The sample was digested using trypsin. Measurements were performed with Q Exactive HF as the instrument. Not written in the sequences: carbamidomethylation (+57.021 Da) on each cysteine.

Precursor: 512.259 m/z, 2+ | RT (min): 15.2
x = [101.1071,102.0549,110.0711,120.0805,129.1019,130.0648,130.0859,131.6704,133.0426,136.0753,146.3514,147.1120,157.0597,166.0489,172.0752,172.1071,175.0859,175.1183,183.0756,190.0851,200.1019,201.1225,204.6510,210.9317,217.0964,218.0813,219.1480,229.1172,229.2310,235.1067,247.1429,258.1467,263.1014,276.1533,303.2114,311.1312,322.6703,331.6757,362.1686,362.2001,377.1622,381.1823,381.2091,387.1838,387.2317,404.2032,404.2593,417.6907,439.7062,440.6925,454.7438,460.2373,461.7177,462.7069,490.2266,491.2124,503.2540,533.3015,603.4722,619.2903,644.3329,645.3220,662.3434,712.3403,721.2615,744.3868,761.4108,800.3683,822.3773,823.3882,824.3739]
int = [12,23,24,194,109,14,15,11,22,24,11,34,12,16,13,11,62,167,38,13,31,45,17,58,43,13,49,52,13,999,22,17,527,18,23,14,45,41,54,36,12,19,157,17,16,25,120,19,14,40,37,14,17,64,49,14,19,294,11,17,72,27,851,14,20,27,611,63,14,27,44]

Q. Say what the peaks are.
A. 175.1183 is y1+ +R, 303.2114 is y2+ +K, 404.2593 is y3+ +T, 533.3015 is y4+ +E, 662.3434 is y5+ +E, 331.6757 is y5++, 761.4108 is y6+ +V, 381.2091 is y6++, 454.7438 is y7++ +F, 263.1014 is b2+ +DF, 362.1686 is b3+ +V, 491.2124 is b4+ +E, 387.2317 is y3-NH3+, 258.1467 is y4-H2O++, 644.3329 is y5-H2O+, 645.3220 is y5-NH3+, 322.6703 is y5-H2O++, 744.3868 is y6-NH3+, 235.1067 is a2+, 503.2540 is p-H2O++, 201.1225 is int VE-CO, 219.1480 is int FV-CO, 229.1172 is int VE, 247.1429 is int FV, 101.1071 is K immonium, 102.0549 is E immonium, 120.0805 is F immonium

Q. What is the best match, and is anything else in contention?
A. DFVEETKR [very high]

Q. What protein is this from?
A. Uncharacterized protein LOC116307088 (LOC116307088, A0A6P8J0U0, Actinia tenebrosa), residues 226 to 233.

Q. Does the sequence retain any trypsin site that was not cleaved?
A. 1 missed, following K7.

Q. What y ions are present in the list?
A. y1, y2, y3, y4, y5, y6 and y7.